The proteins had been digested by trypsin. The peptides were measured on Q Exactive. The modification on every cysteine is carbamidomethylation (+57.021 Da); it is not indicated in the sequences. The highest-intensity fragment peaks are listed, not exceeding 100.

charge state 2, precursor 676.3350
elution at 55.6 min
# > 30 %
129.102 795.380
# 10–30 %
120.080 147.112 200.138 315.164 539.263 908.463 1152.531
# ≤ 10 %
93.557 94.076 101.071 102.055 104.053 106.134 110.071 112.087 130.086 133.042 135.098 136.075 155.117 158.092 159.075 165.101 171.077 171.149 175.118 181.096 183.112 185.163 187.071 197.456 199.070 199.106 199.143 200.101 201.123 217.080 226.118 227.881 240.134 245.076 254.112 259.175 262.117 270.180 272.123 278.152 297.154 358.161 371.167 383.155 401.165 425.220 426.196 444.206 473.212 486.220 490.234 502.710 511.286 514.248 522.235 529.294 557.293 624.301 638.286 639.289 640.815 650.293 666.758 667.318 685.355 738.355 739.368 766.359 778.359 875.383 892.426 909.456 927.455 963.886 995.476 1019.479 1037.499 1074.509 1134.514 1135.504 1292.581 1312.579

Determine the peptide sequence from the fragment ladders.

The neutral mass is 1350.655 Da for the 2+ precursor at m/z 676.3350.

y fragments, read from the C-terminus, starting with one water and one proton (19.018):
y1 147.112: +128.094 = K
y2 278.152: +131.040 = M
y3 425.220: +147.068 = F
y4 539.263: +114.043 = N
y5 667.318: +128.055 = Q
y6 738.355: +71.037 = A
y7 795.380: +57.025 = G
y8 908.463: +113.083 = L/I
y9 1037.499: +129.036 = E
y10 1152.531: +115.032 = D
Final y -> MH+: 199.13 = a gap (could be A + K, in either order)

b ladder (N-terminus first), start = proton (1.007):
b2 200.138: +199.131 = a gap (could be A + K, in either order)
b3 315.164: +115.026 = D
b4 444.206: +129.042 = E
b5 557.293: +113.087 = L/I
b ion 685.355: +128.062 = a gap (could be Q, or A + G, in either order)
b ion 927.455: +242.100 = a gap (could be N + Q, in either order)
b ion 1074.509: +147.054 = F
What remains between the final b ion and the whole peptide (MH+, less water)? 259.14 = a gap (could be K + M, in either order)

So far the sequence reads <gap 199.131>DELGAQNFMK, with masses in place of the unread parts. Each L may be isoleucine.

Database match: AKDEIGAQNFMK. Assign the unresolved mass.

Gap 199.131 -> AK (199.132)
Calculated mass 1350.660 Da; observed 1350.655 Da.

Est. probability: 0.99
Annotation:
mz,ion
101.071,immonium Q
102.055,immonium E
104.053,immonium M
120.080,immonium F
129.102,y(1)-H2O
130.086,y(1)-NH3
147.112,y(1)
183.112,b(2)-NH3
200.101,internal-AQ
200.138,b(2)
217.080,internal-DE-CO
245.076,internal-DE
262.117,internal-NF
278.152,y(2)
297.154,b(3)-H2O
315.164,b(3)
358.161,internal-DEI
371.167,internal-GAQN
425.220,y(3)
426.196,b(4)-H2O
444.206,b(4)
522.235,y(4)-NH3
529.294,a(5)
539.263,y(4)
557.293,b(5)
640.815,y(11)++
650.293,y(5)-NH3
667.318,y(5)
685.355,b(7)
738.355,y(6)
778.359,y(7)-NH3
795.380,y(7)
908.463,y(8)
927.455,b(9)
1037.499,y(9)
1074.509,b(10)
1134.514,y(10)-H2O
1135.504,y(10)-NH3
1152.531,y(10)